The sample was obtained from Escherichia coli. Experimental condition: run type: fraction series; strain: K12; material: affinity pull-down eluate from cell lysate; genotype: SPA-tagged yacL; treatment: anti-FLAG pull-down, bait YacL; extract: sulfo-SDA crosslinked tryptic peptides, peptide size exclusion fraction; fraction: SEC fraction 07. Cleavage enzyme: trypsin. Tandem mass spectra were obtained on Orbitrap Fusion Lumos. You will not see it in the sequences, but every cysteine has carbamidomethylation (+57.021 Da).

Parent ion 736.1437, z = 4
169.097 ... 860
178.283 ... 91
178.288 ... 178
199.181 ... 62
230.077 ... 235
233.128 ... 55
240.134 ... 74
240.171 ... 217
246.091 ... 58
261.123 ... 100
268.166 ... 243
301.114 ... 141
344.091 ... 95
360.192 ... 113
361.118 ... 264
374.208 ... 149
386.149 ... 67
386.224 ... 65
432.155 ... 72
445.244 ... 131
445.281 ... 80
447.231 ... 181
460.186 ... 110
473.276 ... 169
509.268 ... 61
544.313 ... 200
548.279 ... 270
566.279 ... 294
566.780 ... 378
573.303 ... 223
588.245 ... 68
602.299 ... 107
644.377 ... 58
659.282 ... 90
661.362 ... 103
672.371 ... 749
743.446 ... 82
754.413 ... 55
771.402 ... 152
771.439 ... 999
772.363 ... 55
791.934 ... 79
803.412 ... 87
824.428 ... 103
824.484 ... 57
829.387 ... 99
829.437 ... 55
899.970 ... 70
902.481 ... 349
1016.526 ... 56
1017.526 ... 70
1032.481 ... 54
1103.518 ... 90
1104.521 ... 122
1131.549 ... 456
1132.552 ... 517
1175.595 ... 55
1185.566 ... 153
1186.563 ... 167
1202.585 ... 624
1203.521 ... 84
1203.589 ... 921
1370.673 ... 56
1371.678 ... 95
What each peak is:
* 447.231 = y5
* 548.279 = y6
* 661.362 = y7
* 824.428 = y8
* 824.484 = b7
* 199.181 = a2
Interpretation: ILEQVQLALDNAQEKPDVIYLTGGSAR
Conf.: 60%
Next best: something unlisted, 40%
Precursor neutral mass: 2940.546 Da